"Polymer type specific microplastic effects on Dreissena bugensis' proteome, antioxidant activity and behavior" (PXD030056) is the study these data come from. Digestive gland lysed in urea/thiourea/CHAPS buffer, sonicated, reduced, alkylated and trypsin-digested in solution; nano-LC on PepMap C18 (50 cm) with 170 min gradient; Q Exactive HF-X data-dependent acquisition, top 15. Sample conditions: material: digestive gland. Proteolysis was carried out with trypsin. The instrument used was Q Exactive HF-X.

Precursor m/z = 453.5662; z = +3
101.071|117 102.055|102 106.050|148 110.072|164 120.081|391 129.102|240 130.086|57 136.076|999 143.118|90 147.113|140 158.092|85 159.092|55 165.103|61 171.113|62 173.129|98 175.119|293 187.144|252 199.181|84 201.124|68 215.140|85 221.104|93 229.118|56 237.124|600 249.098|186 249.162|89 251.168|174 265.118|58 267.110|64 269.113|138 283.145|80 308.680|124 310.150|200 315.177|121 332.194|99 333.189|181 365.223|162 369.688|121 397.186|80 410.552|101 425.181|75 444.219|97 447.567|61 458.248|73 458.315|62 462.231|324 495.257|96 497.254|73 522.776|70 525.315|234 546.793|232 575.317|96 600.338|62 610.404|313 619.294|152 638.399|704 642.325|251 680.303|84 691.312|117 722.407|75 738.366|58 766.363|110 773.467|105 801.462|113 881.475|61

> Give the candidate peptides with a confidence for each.
EHVRDFLEASR (99%)

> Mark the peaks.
[(175.119, "y1"), (333.189, "y3"), (462.231, "y4"), (575.317, "y5"), (546.793, "y9^2"), (410.552, "y10^3"), (267.110, "b2"), (158.092, "y1-NH3"), (315.177, "y3-H2O"), (444.219, "y4-H2O"), (249.098, "b2-H2O"), (619.294, "b5-H2O"), (310.150, "b5-H2O^2"), (766.363, "b6-H2O"), (102.055, "a1"), (447.567, "parent-H2O^3"), (110.072, "imm. H"), (120.081, "imm. F")]